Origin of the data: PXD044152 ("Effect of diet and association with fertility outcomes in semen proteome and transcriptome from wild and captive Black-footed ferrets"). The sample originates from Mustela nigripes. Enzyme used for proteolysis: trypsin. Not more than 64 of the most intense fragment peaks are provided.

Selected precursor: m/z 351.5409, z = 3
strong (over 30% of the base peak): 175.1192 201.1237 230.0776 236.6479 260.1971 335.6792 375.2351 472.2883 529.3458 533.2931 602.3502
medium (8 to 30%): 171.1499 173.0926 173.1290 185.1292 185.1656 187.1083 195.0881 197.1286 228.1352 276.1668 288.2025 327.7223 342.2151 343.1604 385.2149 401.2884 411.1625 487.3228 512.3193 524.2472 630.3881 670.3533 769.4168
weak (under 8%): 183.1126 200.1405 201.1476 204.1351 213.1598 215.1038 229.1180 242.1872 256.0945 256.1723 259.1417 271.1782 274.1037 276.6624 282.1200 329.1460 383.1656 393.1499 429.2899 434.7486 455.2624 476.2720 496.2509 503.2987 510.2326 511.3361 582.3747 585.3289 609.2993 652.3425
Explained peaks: y2 +LK 260.1971, y4 +SE 476.2720, y5 +G 533.2931, y6 +H 670.3533, y6++ 335.6792, y7 +V 769.4168, y7++ 385.2149, y8++ +V 434.7486, b2 +AI 185.1292, y2-H2O 242.1872, y6-H2O 652.3425
Candidate: AIVVHGSELK
How sure: very strong
Modified residues: none; Elemental formula: C47H81N13O14; Theoretical neutral mass: 1051.6026 Da; Cleavages seen: 6 of 9; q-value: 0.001; Protein: Sodium/potassium-transporting ATPase subunit alpha (ATP1A4, M3YR39); Neutral mass: 1051.601 Da